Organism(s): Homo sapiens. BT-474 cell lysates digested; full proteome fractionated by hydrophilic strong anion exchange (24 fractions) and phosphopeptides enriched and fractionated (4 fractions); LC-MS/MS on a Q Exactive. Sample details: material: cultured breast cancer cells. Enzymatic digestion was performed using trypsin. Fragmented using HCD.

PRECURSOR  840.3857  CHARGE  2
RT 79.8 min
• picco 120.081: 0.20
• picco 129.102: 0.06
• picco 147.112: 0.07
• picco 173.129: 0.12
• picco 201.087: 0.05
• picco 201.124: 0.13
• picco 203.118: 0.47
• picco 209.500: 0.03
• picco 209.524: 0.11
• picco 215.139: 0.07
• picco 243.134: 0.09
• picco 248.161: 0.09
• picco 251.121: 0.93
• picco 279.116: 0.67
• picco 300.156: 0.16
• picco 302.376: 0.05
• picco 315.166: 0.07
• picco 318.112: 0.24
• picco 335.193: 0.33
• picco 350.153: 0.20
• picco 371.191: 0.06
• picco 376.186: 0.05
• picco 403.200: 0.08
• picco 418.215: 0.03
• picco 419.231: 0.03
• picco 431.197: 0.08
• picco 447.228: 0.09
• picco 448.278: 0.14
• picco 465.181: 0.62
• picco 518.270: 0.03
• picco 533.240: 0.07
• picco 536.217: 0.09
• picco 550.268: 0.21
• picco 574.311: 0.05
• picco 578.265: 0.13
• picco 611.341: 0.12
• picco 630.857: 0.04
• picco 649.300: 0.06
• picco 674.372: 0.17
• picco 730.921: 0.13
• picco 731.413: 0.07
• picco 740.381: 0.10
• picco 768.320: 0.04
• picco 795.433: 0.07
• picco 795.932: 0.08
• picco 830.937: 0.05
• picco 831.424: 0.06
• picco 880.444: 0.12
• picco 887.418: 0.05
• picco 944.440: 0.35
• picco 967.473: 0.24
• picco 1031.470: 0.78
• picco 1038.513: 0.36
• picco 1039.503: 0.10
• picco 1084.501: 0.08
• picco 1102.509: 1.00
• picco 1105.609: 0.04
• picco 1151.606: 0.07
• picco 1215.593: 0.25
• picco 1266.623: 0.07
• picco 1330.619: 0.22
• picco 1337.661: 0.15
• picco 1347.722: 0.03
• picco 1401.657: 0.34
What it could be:
* FMADIASGM[Oxidation]EYLSTK [high, 99%]
Molecular formula: C73H114N16O25S2
Theoretical neutral mass: 1678.7582 Da
Precursor error: -0.8 ppm
Bond coverage: 13 of 14
Species: Homo sapiens
Precursor neutral mass: 1678.757 Da
Residues the ladder does not order: F1-M2
Peaks accounted for:
* 120.081 = imm F
* 129.102 = y1-H2O
* 147.112 = y1
* 173.129 = internal-LS-CO
* 201.124 = internal-LS
* 248.161 = y2
* 251.121 = a2
* 279.116 = b2
* 300.156 = internal-ADI
* 318.112 = internal-MAD
* 335.193 = y3
* 350.153 = b3
* 371.191 = internal-ADIA
* 431.197 = internal-MADI
* 448.278 = y4
* 465.181 = b4
* 550.268 = a5
* 578.265 = b5
* 611.341 = y5
* 649.300 = b6
* 740.381 = y6
* 880.444 = y8-CH4SO
* 887.418 = y7
* 944.440 = y8
* 967.473 = y9-CH4SO
* 1031.470 = y9
* 1038.513 = y10-CH4SO
* 1084.501 = y10-H2O
* 1102.509 = y10
* 1215.593 = y11
* 1266.623 = y12-CH4SO
* 1330.619 = y12
* 1337.661 = y13-CH4SO
* 1401.657 = y13